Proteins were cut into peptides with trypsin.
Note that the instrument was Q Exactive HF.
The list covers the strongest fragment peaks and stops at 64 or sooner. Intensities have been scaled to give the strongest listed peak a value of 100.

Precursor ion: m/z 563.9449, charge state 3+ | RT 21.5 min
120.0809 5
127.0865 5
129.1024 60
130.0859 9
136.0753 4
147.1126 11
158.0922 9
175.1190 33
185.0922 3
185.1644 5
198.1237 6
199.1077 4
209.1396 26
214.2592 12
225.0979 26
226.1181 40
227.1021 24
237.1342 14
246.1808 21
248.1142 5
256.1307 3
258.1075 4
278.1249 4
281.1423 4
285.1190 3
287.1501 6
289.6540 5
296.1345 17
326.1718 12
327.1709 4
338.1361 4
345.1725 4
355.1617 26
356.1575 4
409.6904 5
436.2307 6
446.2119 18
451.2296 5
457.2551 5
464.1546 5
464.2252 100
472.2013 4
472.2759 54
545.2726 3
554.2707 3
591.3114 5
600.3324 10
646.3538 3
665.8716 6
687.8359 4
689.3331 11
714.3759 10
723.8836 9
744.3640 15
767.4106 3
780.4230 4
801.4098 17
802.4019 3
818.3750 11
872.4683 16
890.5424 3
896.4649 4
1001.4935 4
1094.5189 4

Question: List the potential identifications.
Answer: HSAPAPQEASNGAPEVK (0.99)

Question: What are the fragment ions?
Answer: {"464.23": "b5", "129.10": "y1-H2O", "472.28": "y4", "226.12": "int. PQ", "355.16": "int. PQE", "225.10": "b2", "227.10": "int. PE", "246.18": "y2", "446.21": "b5-H2O", "801.41": "y8", "296.13": "b3", "326.17": "int. PEV", "689.33": "b7", "147.11": "y1", "818.38": "b8", "714.38": "y7", "600.33": "y6", "130.09": "y1-NH3", "198.12": "int. PQ-CO", "436.23": "a5", "409.69": "b8 2+", "1001.49": "y10", "281.14": "b6 2+", "278.12": "b3-H2O", "345.17": "b7 2+", "258.11": "int. QE", "199.11": "int. PE-CO", "256.13": "int. SAP"}